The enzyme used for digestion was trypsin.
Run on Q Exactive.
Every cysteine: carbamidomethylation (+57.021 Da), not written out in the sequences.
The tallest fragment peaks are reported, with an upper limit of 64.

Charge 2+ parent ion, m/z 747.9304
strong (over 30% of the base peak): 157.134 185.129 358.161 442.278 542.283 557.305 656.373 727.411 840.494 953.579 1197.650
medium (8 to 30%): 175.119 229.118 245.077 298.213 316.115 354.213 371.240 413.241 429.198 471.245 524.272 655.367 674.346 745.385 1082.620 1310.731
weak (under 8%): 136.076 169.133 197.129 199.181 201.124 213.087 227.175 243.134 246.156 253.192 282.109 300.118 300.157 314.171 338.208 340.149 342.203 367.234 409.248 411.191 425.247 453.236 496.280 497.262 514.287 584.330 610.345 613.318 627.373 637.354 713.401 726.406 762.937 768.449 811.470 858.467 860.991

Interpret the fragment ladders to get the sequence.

The neutral mass is 1493.846 Da for the 2+ precursor at m/z 747.9304.

The y ladder begins at 19.018 (water plus a proton) and is read from the C-terminus:
y1 175.119: +156.101 = R
y3 371.240: +196.121 = tentatively P + V, order unknown
y4 442.278: +71.038 = A
y5 557.305: +115.027 = D
y6 656.373: +99.068 = V
y7 727.411: +71.038 = A
y8 840.494: +113.083 = L/I
y9 953.579: +113.085 = L/I
y10 1082.620: +129.041 = E
y11 1197.650: +115.030 = D
y12 1310.731: +113.081 = L/I
The gap from the last y ion to the whole peptide (MH+) is 184.12, which corresponds to tentatively A + L/I, order unknown

With a proton (1.007) as the starting point, the b ladder from the N-terminus reads:
b2 185.129: +184.122 = tentatively A + L/I, order unknown
b3 298.213: +113.084 = L/I
b4 413.241: +115.028 = D
b5 542.283: +129.042 = E
b6 655.367: +113.084 = L/I
b7 768.449: +113.082 = L/I

Putting the steps together: <184.122>LDELLAVDA<196.121>R. This is not a full sequence. Any L could be I.

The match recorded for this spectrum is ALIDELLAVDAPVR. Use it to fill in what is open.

Gap 184.122 -> AL (184.121)
Gap 196.121 -> PV (196.121)
Calculated mass 1493.845 Da; observed 1493.846 Da.

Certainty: almost certain, 99%
Assignments: y1 175.119, y3 371.240, y4 442.278, y5 557.305, y6 656.373, y7 727.411, y8 840.494, y9 953.579, y10 1082.620, y11 1197.650, y12 1310.731, b2 185.129, b3 298.213, b4 413.241, b5 542.283, b6 655.367, b7 768.449, y3-NH3 354.213, y4-NH3 425.247, b5-H2O 524.272, b6-H2O 637.354, a2 157.134, a5 514.287, a6 627.373, internal PV-CO 169.133, internal PV 197.129, internal LI-CO 199.181, internal ID-CO 201.124, internal LI 227.175, internal ID 229.118, internal EL 243.134, internal DE 245.077, internal IDE-H2O 340.149, internal LID 342.203, internal IDE 358.161, internal LIDE 471.245